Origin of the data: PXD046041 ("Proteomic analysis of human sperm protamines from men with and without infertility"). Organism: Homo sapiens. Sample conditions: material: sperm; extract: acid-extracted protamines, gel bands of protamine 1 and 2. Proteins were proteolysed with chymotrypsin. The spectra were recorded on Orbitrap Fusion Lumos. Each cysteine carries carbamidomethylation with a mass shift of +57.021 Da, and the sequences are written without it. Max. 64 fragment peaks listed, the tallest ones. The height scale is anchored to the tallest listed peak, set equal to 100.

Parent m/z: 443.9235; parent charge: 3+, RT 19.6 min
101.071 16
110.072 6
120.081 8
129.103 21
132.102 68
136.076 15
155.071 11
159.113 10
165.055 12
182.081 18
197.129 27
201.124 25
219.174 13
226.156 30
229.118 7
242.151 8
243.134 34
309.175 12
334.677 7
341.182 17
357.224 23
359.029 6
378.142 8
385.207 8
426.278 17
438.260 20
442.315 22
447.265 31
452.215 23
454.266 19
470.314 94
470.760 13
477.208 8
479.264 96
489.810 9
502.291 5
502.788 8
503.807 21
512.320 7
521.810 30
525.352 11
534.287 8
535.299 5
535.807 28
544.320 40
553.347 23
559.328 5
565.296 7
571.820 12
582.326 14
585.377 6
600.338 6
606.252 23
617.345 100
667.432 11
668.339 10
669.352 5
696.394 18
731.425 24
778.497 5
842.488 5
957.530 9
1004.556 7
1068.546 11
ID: RVTIM[Oxidation]PKDIQL (confidence 0.99)
Modified residues: oxidation on M5
Intensity explained: 55%
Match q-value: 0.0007
Interpreted peaks:
101.071 16 imm. Q
110.072 6 ?
120.081 8 b2-NH3++
129.103 21 ?
132.102 68 y1+
136.076 15 ?
155.071 11 ?
159.113 10 ?
165.055 12 ?
182.081 18 ?
197.129 27 ?
201.124 25 internal VT
219.174 13 ?
226.156 30 internal PK
229.118 7 internal DI
242.151 8 y2-H2O+
243.134 34 y2-NH3+
309.175 12 b5++
334.677 7 ?
341.182 17 internal PKD
357.224 23 b3+
359.029 6 ?
378.142 8 ?
385.207 8 ?
426.278 17 ?
438.260 20 ?
442.315 22 a4+
447.265 31 ?
452.215 23 ?
454.266 19 internal PKDI
470.314 94 b4+
470.760 13 ?
477.208 8 ?
479.264 96 b8++
489.810 9 ?
502.291 5 ?
502.788 8 ?
503.807 21 ?
512.320 7 ?
521.810 30 ?
525.352 11 ?
534.287 8 ?
535.299 5 ?
535.807 28 b9++
544.320 40 ?
553.347 23 b5-CH4SO+
559.328 5 ?
565.296 7 ?
571.820 12 ?
582.326 14 internal PKDIQ
585.377 6 ?
600.338 6 ?
606.252 23 ?
617.345 100 b5+
667.432 11 ?
668.339 10 ?
669.352 5 ?
696.394 18 b6-H2O+
731.425 24 ?
778.497 5 b7-CH4SO+
842.488 5 b7+
957.530 9 b8+
1004.556 7 ?
1068.546 11 ?